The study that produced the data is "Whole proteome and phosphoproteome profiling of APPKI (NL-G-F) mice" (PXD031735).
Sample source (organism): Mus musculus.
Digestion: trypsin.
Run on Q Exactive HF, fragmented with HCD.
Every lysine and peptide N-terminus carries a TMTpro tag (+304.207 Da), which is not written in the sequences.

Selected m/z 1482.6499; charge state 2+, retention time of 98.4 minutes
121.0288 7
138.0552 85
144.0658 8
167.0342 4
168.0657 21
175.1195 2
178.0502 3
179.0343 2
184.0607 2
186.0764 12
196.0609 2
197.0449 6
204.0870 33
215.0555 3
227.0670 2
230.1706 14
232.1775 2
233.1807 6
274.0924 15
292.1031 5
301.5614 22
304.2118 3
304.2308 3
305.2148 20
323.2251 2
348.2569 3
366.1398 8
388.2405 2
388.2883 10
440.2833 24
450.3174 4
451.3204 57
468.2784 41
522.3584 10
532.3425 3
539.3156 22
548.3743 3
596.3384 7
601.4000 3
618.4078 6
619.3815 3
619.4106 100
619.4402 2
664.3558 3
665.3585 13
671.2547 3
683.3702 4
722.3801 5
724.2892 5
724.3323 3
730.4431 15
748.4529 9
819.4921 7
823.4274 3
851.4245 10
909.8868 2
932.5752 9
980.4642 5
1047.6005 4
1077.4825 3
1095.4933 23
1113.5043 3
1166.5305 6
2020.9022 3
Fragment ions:
mz,ion
305.2148,intact tag
440.2833,a1
451.3204,y1
468.2784,b1
522.3584,y2
539.3156,b2
596.3384,b3
601.4000,y3-H2O
619.4106,y3
665.3585,b4-H3PO4
722.3801,b5-H3PO4
730.4431,y4-H2O
748.4529,y4
819.4921,y5
851.4245,b6-H3PO4
932.5752,y6
980.4642,b7-H3PO4
1047.6005,y7
1095.4933,b8-H3PO4
1166.5305,b9-H3PO4
Peptide candidates:
#1 YAGS[Phospho]GEEDALS[Phospho]EEDDLAEPAK, 99%
Calculated mass: 2963.2859 Da
Precursor error: -0.2 ppm
Cleavages seen: 10 of 20
From protein: Terminal uridylyltransferase 7 (Tut7, Q5BLK4)
Protein's organism: Mus musculus